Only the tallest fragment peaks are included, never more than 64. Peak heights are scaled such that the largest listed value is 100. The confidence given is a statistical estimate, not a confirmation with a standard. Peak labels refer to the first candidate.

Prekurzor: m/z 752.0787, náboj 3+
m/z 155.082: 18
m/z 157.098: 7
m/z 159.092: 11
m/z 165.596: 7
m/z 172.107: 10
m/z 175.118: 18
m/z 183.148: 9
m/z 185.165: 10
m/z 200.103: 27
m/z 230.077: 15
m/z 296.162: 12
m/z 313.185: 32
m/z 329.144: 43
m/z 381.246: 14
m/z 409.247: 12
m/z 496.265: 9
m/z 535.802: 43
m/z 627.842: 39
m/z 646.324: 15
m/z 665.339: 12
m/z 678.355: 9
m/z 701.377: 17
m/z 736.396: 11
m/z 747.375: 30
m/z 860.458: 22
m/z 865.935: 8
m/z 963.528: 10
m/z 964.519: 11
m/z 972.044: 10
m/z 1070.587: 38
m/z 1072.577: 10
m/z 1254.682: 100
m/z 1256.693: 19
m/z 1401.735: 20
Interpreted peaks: 172.107 [a_2] | 175.118 [y_1] | 200.103 [b_2] | 230.077 [ND internal] | 296.162 [b_3-NH3] | 313.185 [b_3] | 329.144 [VND internal] | 409.247 [b_4-NH3] | 535.802 [y_10²⁺] | 627.842 [y_12²⁺] | 646.324 [y_6] | 701.377 [y_13²⁺] | 736.396 [b_7-H2O] | 747.375 [y_7] | 860.458 [y_8] | 1070.587 [y_10] | 1254.682 [y_12] | 1401.735 [y_13]
Likeliest peptide: QAILVNDVFPSPLITGNKGDR
Confidence: 90%
Molecular formula: C100H164N28O31 | Explained intensity: 74% | Bonds covered: 9 of 20 | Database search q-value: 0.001

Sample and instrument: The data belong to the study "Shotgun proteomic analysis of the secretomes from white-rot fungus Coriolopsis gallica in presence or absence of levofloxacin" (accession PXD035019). The sample was prepared from Coriolopsis gallica. Conditions of this sample: strain: CLBE55 (BRFM 3473); material: culture supernatant (secretome); medium: M7 medium with 300 µM CuSO4. Peptides were produced with trypsin as the protease. Instrument | Q Exactive HF.